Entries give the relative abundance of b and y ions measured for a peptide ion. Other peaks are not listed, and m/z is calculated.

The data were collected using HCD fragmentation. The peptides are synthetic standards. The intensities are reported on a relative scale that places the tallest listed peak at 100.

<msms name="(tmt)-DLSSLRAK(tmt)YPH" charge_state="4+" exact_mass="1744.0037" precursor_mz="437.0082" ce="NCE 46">
<peaks>
  <ion peak_mz="156.0768" intensity="81" ann="y_1"/>
  <ion peak_mz="253.1295" intensity="19" ann="y_2"/>
  <ion peak_mz="345.1971" intensity="100" ann="b_1"/>
  <ion peak_mz="443.9467" intensity="24" ann="b_8^3"/>
  <ion peak_mz="451.2689" intensity="19" ann="b_6^2"/>
  <ion peak_mz="458.2812" intensity="28" ann="b_2"/>
  <ion peak_mz="486.7874" intensity="8" ann="b_7^2"/>
  <ion peak_mz="498.3011" intensity="4" ann="b_9^3"/>
  <ion peak_mz="545.3132" intensity="18" ann="b_3"/>
  <ion peak_mz="557.3401" intensity="2" ann="y_7^2"/>
  <ion peak_mz="600.8561" intensity="3" ann="y_8^2"/>
  <ion peak_mz="632.3453" intensity="22" ann="b_4"/>
  <ion peak_mz="644.3722" intensity="5" ann="y_9^2"/>
  <ion peak_mz="665.4164" intensity="1" ann="b_8^2"/>
  <ion peak_mz="745.4293" intensity="4" ann="b_5"/>
  <ion peak_mz="844.4879" intensity="1" ann="y_5"/>
  <ion peak_mz="972.5676" intensity="2" ann="b_7"/>
</peaks>
</msms>

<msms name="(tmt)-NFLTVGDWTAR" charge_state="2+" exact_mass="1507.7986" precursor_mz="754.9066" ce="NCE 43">
<peaks>
  <ion peak_mz="175.1190" intensity="70" ann="y_1"/>
  <ion peak_mz="246.1561" intensity="15" ann="y_2"/>
  <ion peak_mz="344.2131" intensity="87" ann="b_1"/>
  <ion peak_mz="347.2037" intensity="10" ann="y_3"/>
  <ion peak_mz="491.2816" intensity="56" ann="b_2"/>
  <ion peak_mz="533.2831" intensity="100" ann="y_4"/>
  <ion peak_mz="604.3656" intensity="34" ann="b_3"/>
  <ion peak_mz="648.3100" intensity="3" ann="y_5"/>
  <ion peak_mz="705.4133" intensity="23" ann="b_4"/>
  <ion peak_mz="804.3999" intensity="3" ann="y_7"/>
  <ion peak_mz="804.4817" intensity="3" ann="b_5"/>
  <ion peak_mz="905.4476" intensity="6" ann="y_8"/>
  <ion peak_mz="976.5301" intensity="21" ann="b_7"/>
  <ion peak_mz="1018.5316" intensity="5" ann="y_9"/>
  <ion peak_mz="1165.6000" intensity="4" ann="y_10"/>
  <ion peak_mz="1263.6571" intensity="1" ann="b_9"/>
  <ion peak_mz="1334.6942" intensity="3" ann="b_10"/>
</peaks>
</msms>

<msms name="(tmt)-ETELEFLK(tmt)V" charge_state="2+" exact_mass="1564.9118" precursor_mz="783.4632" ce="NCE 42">
<peaks>
  <ion peak_mz="359.2128" intensity="61" ann="b_1"/>
  <ion peak_mz="460.2605" intensity="26" ann="b_2"/>
  <ion peak_mz="475.3441" intensity="47" ann="y_2"/>
  <ion peak_mz="588.4282" intensity="24" ann="y_3"/>
  <ion peak_mz="589.3031" intensity="94" ann="b_3"/>
  <ion peak_mz="702.3871" intensity="46" ann="b_4"/>
  <ion peak_mz="724.9237" intensity="9" ann="b_8^2"/>
  <ion peak_mz="735.4966" intensity="26" ann="y_4"/>
  <ion peak_mz="831.4297" intensity="100" ann="b_5"/>
  <ion peak_mz="864.5392" intensity="16" ann="y_5"/>
  <ion peak_mz="978.4982" intensity="39" ann="b_6"/>
  <ion peak_mz="1091.5822" intensity="18" ann="b_7"/>
  <ion peak_mz="1106.6659" intensity="3" ann="y_7"/>
  <ion peak_mz="1207.7135" intensity="8" ann="y_8"/>
</peaks>
</msms>

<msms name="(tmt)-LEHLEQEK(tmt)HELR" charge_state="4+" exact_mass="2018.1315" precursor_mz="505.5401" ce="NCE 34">
<peaks>
  <ion peak_mz="175.1190" intensity="22" ann="y_1"/>
  <ion peak_mz="277.6559" intensity="4" ann="y_4^2"/>
  <ion peak_mz="288.2030" intensity="37" ann="y_2"/>
  <ion peak_mz="304.5257" intensity="1" ann="y_5^3"/>
  <ion peak_mz="305.1815" intensity="67" ann="b_3^2"/>
  <ion peak_mz="343.2543" intensity="8" ann="b_1"/>
  <ion peak_mz="361.7236" intensity="13" ann="b_4^2"/>
  <ion peak_mz="390.2260" intensity="2" ann="y_7^3"/>
  <ion peak_mz="417.2456" intensity="6" ann="y_3"/>
  <ion peak_mz="426.2448" intensity="23" ann="b_5^2"/>
  <ion peak_mz="433.2402" intensity="3" ann="y_8^3"/>
  <ion peak_mz="456.2849" intensity="18" ann="y_5^2"/>
  <ion peak_mz="470.9349" intensity="18" ann="y_9^3"/>
  <ion peak_mz="472.2969" intensity="77" ann="b_2"/>
  <ion peak_mz="489.2853" intensity="10" ann="b_8^3"/>
  <ion peak_mz="490.2741" intensity="8" ann="b_6^2"/>
  <ion peak_mz="516.6212" intensity="5" ann="y_10^3"/>
  <ion peak_mz="520.8062" intensity="18" ann="y_6^2"/>
  <ion peak_mz="534.9717" intensity="14" ann="b_9^3"/>
  <ion peak_mz="554.3045" intensity="8" ann="y_4"/>
  <ion peak_mz="554.7955" intensity="5" ann="b_7^2"/>
  <ion peak_mz="577.9858" intensity="24" ann="b_10^3"/>
  <ion peak_mz="584.8354" intensity="56" ann="y_7^2"/>
  <ion peak_mz="609.3558" intensity="75" ann="b_3"/>
  <ion peak_mz="615.6805" intensity="8" ann="b_11^3"/>
  <ion peak_mz="649.3568" intensity="100" ann="y_8^2"/>
  <ion peak_mz="705.8987" intensity="46" ann="y_9^2"/>
  <ion peak_mz="722.4398" intensity="3" ann="b_4"/>
  <ion peak_mz="733.4244" intensity="6" ann="b_8^2"/>
  <ion peak_mz="851.4824" intensity="3" ann="b_5"/>
</peaks>
</msms>

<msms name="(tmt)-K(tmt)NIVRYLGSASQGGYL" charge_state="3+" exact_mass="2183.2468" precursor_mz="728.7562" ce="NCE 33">
<peaks>
  <ion peak_mz="132.1019" intensity="14" ann="y_1"/>
  <ion peak_mz="294.2177" intensity="2" ann="b_1^2"/>
  <ion peak_mz="295.1652" intensity="32" ann="y_2"/>
  <ion peak_mz="351.2392" intensity="2" ann="b_2^2"/>
  <ion peak_mz="352.1867" intensity="1" ann="y_3"/>
  <ion peak_mz="407.7812" intensity="4" ann="b_3^2"/>
  <ion peak_mz="409.2082" intensity="2" ann="y_4"/>
  <ion peak_mz="457.3154" intensity="2" ann="b_4^2"/>
  <ion peak_mz="535.3660" intensity="4" ann="b_5^2"/>
  <ion peak_mz="616.8976" intensity="4" ann="b_6^2"/>
  <ion peak_mz="673.4396" intensity="6" ann="b_7^2"/>
  <ion peak_mz="701.4710" intensity="2" ann="b_2"/>
  <ion peak_mz="701.9504" intensity="5" ann="b_8^2"/>
  <ion peak_mz="745.4664" intensity="18" ann="b_9^2"/>
  <ion peak_mz="780.9849" intensity="20" ann="b_10^2"/>
  <ion peak_mz="824.5010" intensity="34" ann="b_11^2"/>
  <ion peak_mz="888.5303" intensity="30" ann="b_12^2"/>
  <ion peak_mz="917.0410" intensity="29" ann="b_13^2"/>
  <ion peak_mz="945.5517" intensity="100" ann="b_14^2"/>
  <ion peak_mz="1027.0834" intensity="11" ann="b_15^2"/>
</peaks>
</msms>

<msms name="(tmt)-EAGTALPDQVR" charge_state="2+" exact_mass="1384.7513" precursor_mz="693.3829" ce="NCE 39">
<peaks>
  <ion peak_mz="175.1190" intensity="47" ann="y_1"/>
  <ion peak_mz="274.1874" intensity="6" ann="y_2"/>
  <ion peak_mz="359.2128" intensity="43" ann="b_1"/>
  <ion peak_mz="402.2459" intensity="100" ann="y_3"/>
  <ion peak_mz="430.2499" intensity="15" ann="b_2"/>
  <ion peak_mz="487.2714" intensity="9" ann="b_3"/>
  <ion peak_mz="517.2729" intensity="2" ann="y_4"/>
  <ion peak_mz="588.3190" intensity="19" ann="b_4"/>
  <ion peak_mz="614.3256" intensity="16" ann="y_5"/>
  <ion peak_mz="659.3562" intensity="51" ann="b_5"/>
  <ion peak_mz="727.4097" intensity="5" ann="y_6"/>
  <ion peak_mz="772.4402" intensity="40" ann="b_6"/>
  <ion peak_mz="798.4468" intensity="5" ann="y_7"/>
  <ion peak_mz="899.4945" intensity="3" ann="y_8"/>
  <ion peak_mz="956.5160" intensity="8" ann="y_9"/>
  <ion peak_mz="984.5200" intensity="12" ann="b_8"/>
  <ion peak_mz="1027.5531" intensity="15" ann="y_10"/>
  <ion peak_mz="1112.5785" intensity="3" ann="b_9"/>
  <ion peak_mz="1211.6470" intensity="2" ann="b_10"/>
</peaks>
</msms>

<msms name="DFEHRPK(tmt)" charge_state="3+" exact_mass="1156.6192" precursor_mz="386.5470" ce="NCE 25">
<peaks>
  <ion peak_mz="237.1679" intensity="4" ann="y_2^2"/>
  <ion peak_mz="263.1026" intensity="7" ann="b_2"/>
  <ion peak_mz="315.2184" intensity="17" ann="y_3^2"/>
  <ion peak_mz="376.2757" intensity="8" ann="y_1"/>
  <ion peak_mz="383.7479" intensity="100" ann="y_4^2"/>
</peaks>
</msms>

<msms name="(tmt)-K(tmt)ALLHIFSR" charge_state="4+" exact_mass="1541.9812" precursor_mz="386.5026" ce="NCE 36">
<peaks>
  <ion peak_mz="175.1190" intensity="19" ann="y_1"/>
  <ion peak_mz="262.1510" intensity="11" ann="y_2"/>
  <ion peak_mz="294.2177" intensity="9" ann="b_1^2"/>
  <ion peak_mz="329.7362" intensity="45" ann="b_2^2"/>
  <ion peak_mz="330.1848" intensity="5" ann="y_5^2"/>
  <ion peak_mz="386.2783" intensity="100" ann="b_3^2"/>
  <ion peak_mz="409.2194" intensity="50" ann="y_3"/>
  <ion peak_mz="442.8203" intensity="45" ann="b_4^2"/>
  <ion peak_mz="511.3498" intensity="6" ann="b_5^2"/>
  <ion peak_mz="522.3035" intensity="29" ann="y_4"/>
  <ion peak_mz="587.4281" intensity="4" ann="b_1"/>
  <ion peak_mz="658.4652" intensity="4" ann="b_2"/>
  <ion peak_mz="659.3624" intensity="6" ann="y_5"/>
  <ion peak_mz="771.5493" intensity="8" ann="b_3"/>
  <ion peak_mz="884.6334" intensity="5" ann="b_4"/>
</peaks>
</msms>

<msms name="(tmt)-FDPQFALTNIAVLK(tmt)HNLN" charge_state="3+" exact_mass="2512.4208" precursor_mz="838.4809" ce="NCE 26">
<peaks>
  <ion peak_mz="360.1878" intensity="9" ann="y_3"/>
  <ion peak_mz="377.2386" intensity="11" ann="b_1"/>
  <ion peak_mz="427.7559" intensity="20" ann="y_5^2"/>
  <ion peak_mz="484.2979" intensity="20" ann="y_6^2"/>
  <ion peak_mz="492.2656" intensity="100" ann="b_2"/>
  <ion peak_mz="497.2467" intensity="89" ann="y_4"/>
  <ion peak_mz="533.8322" intensity="24" ann="y_7^2"/>
  <ion peak_mz="569.3507" intensity="31" ann="y_8^2"/>
  <ion peak_mz="625.8928" intensity="9" ann="y_9^2"/>
  <ion peak_mz="682.9142" intensity="18" ann="y_10^2"/>
  <ion peak_mz="717.3769" intensity="16" ann="b_4"/>
  <ion peak_mz="733.4380" intensity="16" ann="y_11^2"/>
  <ion peak_mz="789.9801" intensity="7" ann="y_12^2"/>
  <ion peak_mz="854.5046" intensity="73" ann="y_5"/>
  <ion peak_mz="864.4453" intensity="13" ann="b_5"/>
  <ion peak_mz="899.0328" intensity="4" ann="y_14^2"/>
  <ion peak_mz="935.4824" intensity="29" ann="b_6"/>
  <ion peak_mz="967.5886" intensity="47" ann="y_6"/>
  <ion peak_mz="1009.0980" intensity="87" ann="b_14^2"/>
  <ion peak_mz="1011.5885" intensity="60" ann="y_16^2"/>
  <ion peak_mz="1048.5665" intensity="16" ann="b_7"/>
  <ion peak_mz="1066.6571" intensity="31" ann="y_7"/>
  <ion peak_mz="1077.6274" intensity="13" ann="b_15^2"/>
  <ion peak_mz="1137.6942" intensity="40" ann="y_8"/>
  <ion peak_mz="1149.6141" intensity="9" ann="b_8"/>
  <ion peak_mz="1263.6571" intensity="9" ann="b_9"/>
</peaks>
</msms>

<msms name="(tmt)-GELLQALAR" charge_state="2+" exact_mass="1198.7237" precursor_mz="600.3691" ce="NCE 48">
<peaks>
  <ion peak_mz="175.1190" intensity="100" ann="y_1"/>
  <ion peak_mz="246.1561" intensity="10" ann="y_2"/>
  <ion peak_mz="287.1917" intensity="14" ann="b_1"/>
  <ion peak_mz="359.2401" intensity="7" ann="y_3"/>
  <ion peak_mz="416.2343" intensity="67" ann="b_2"/>
  <ion peak_mz="430.2773" intensity="9" ann="y_4"/>
  <ion peak_mz="457.2769" intensity="6" ann="y_8^2"/>
  <ion peak_mz="529.3184" intensity="89" ann="b_3"/>
  <ion peak_mz="558.3358" intensity="5" ann="y_5"/>
  <ion peak_mz="642.4024" intensity="51" ann="b_4"/>
  <ion peak_mz="671.4199" intensity="4" ann="y_6"/>
  <ion peak_mz="770.4610" intensity="28" ann="b_5"/>
  <ion peak_mz="784.5040" intensity="5" ann="y_7"/>
  <ion peak_mz="841.4981" intensity="7" ann="b_6"/>
</peaks>
</msms>

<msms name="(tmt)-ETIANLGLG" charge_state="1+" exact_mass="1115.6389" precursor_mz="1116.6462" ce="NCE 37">
<peaks>
  <ion peak_mz="359.2128" intensity="46" ann="b_1"/>
  <ion peak_mz="460.2605" intensity="100" ann="b_2"/>
  <ion peak_mz="573.3445" intensity="60" ann="b_3"/>
  <ion peak_mz="644.3817" intensity="68" ann="b_4"/>
  <ion peak_mz="758.4246" intensity="85" ann="b_5"/>
  <ion peak_mz="871.5087" intensity="16" ann="b_6"/>
  <ion peak_mz="928.5301" intensity="15" ann="b_7"/>
</peaks>
</msms>

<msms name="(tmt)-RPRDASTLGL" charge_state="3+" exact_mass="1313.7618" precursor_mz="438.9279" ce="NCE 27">
<peaks>
  <ion peak_mz="132.1019" intensity="34" ann="y_1"/>
  <ion peak_mz="189.1234" intensity="58" ann="y_2"/>
  <ion peak_mz="302.2074" intensity="3" ann="y_3"/>
  <ion peak_mz="320.2162" intensity="2" ann="b_3^2"/>
  <ion peak_mz="377.7297" intensity="19" ann="b_4^2"/>
  <ion peak_mz="413.2483" intensity="2" ann="b_5^2"/>
  <ion peak_mz="456.7643" intensity="2" ann="b_6^2"/>
  <ion peak_mz="490.2871" intensity="3" ann="y_5"/>
  <ion peak_mz="507.2881" intensity="33" ann="b_7^2"/>
  <ion peak_mz="561.3243" intensity="2" ann="y_6"/>
  <ion peak_mz="563.8301" intensity="85" ann="b_8^2"/>
  <ion peak_mz="592.3409" intensity="100" ann="b_9^2"/>
</peaks>
</msms>

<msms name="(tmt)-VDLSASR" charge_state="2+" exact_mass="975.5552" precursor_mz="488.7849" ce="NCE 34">
<peaks>
  <ion peak_mz="175.1190" intensity="77" ann="y_1"/>
  <ion peak_mz="262.1510" intensity="5" ann="y_2"/>
  <ion peak_mz="329.2386" intensity="23" ann="b_1"/>
  <ion peak_mz="333.1881" intensity="4" ann="y_3"/>
  <ion peak_mz="420.2201" intensity="9" ann="y_4"/>
  <ion peak_mz="444.2656" intensity="100" ann="b_2"/>
  <ion peak_mz="533.3042" intensity="91" ann="y_5"/>
  <ion peak_mz="557.3496" intensity="16" ann="b_3"/>
  <ion peak_mz="644.3817" intensity="26" ann="b_4"/>
  <ion peak_mz="648.3311" intensity="21" ann="y_6"/>
  <ion peak_mz="715.4188" intensity="29" ann="b_5"/>
  <ion peak_mz="802.4508" intensity="21" ann="b_6"/>
</peaks>
</msms>